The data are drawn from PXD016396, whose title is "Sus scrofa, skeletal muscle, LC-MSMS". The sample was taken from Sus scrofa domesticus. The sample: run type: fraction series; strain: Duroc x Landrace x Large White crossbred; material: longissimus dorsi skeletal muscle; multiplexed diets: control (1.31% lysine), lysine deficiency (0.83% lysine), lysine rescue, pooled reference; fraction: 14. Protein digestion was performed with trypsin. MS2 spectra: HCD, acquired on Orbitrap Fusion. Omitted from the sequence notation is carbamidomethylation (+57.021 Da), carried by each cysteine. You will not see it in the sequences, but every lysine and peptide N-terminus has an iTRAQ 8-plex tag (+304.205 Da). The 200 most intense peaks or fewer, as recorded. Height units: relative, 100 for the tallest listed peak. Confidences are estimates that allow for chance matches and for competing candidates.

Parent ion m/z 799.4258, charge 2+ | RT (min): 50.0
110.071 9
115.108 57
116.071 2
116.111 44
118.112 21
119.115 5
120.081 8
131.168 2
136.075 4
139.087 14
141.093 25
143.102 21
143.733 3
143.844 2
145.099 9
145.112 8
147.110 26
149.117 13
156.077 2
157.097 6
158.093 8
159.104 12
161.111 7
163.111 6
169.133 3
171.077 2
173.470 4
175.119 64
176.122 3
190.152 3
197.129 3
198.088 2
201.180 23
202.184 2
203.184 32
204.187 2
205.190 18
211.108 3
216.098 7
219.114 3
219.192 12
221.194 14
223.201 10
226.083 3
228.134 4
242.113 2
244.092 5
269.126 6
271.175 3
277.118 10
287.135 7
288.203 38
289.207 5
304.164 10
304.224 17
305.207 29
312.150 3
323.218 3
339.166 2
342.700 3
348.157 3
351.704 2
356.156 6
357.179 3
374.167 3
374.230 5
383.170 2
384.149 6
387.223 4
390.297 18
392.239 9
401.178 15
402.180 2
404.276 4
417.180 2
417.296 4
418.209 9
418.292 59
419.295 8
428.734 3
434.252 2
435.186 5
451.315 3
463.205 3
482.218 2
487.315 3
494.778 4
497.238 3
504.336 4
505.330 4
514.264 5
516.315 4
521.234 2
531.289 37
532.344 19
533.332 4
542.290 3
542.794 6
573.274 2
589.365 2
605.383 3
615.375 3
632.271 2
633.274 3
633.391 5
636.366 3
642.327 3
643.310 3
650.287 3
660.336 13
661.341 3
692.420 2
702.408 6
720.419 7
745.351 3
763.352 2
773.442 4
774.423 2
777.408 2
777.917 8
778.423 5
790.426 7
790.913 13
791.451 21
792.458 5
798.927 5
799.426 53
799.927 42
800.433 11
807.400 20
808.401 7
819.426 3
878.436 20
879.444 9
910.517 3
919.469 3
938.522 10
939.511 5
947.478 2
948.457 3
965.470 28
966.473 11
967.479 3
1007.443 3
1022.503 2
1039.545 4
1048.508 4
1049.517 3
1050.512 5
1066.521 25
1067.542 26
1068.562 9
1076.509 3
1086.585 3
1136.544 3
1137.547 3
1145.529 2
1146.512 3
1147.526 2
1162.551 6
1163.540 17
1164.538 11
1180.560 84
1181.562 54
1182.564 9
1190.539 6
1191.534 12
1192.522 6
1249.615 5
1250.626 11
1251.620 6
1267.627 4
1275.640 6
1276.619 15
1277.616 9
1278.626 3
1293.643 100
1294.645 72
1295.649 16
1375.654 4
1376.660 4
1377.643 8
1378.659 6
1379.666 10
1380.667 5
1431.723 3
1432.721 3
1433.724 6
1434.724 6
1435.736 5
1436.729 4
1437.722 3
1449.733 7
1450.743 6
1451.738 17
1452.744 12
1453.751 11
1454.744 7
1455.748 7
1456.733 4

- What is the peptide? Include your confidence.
  INTSAFELNER, probability 0.99

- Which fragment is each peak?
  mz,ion
175.119,y1
304.164,y2
418.209,y3
531.289,y4
660.336,y5
807.400,y6
878.436,y7
965.470,y8
1066.521,y9
1180.560,y10
418.292,b1
532.344,b2
633.391,b3
720.419,b4
791.451,b5
938.522,b6
158.093,y1-NH3
287.135,y2-NH3
401.178,y3-NH3
514.264,y4-NH3
642.327,y5-H2O
643.310,y5-NH3
947.478,y8-H2O
948.457,y8-NH3
1048.508,y9-H2O
1162.551,y10-H2O
1163.540,y10-NH3
615.375,b3-H2O
702.408,b4-H2O
773.442,b5-H2O
774.423,b5-NH3
390.297,a1
504.336,a2
605.383,a3
790.426,prec-H2O(2+)
790.913,prec-NH3(2+)
799.426,prec(2+)
198.088,internal-NT-H2O
216.098,internal-NT
219.114,internal-AF
226.083,internal-NE-H2O
228.134,internal-LN
244.092,internal-NE
277.118,internal-FE
339.166,internal-ELN-H2O
348.157,internal-AFE
357.179,internal-ELN
374.167,internal-NTSA
435.186,internal-SAFE
115.108,tag reporter
116.111,tag reporter
118.112,tag reporter
119.115,tag reporter
176.122,y1+i
402.180,y3-NH3+i
419.295,b1+i
661.341,y5+i
792.458,b5+i
799.927,prec(2+)+i
800.433,prec(2+)+2i
808.401,y6+i
879.444,y7+i
966.473,y8+i
967.479,y8+2i
1049.517,y9-H2O+i
1164.538,y10-NH3+i
1181.562,y10+i
1182.564,y10+2i

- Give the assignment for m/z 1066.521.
  mz=1066.521; ion=y9; description=the last 9 residues (TSAFELNER), charge 1+

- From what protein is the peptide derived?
  Titin (A0A480SN35), residues 26111 to 26121 (other genes whose proteins hold it: 18).

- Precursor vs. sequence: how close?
  theoretical_mz=799.4280; error=-2.7 ppm.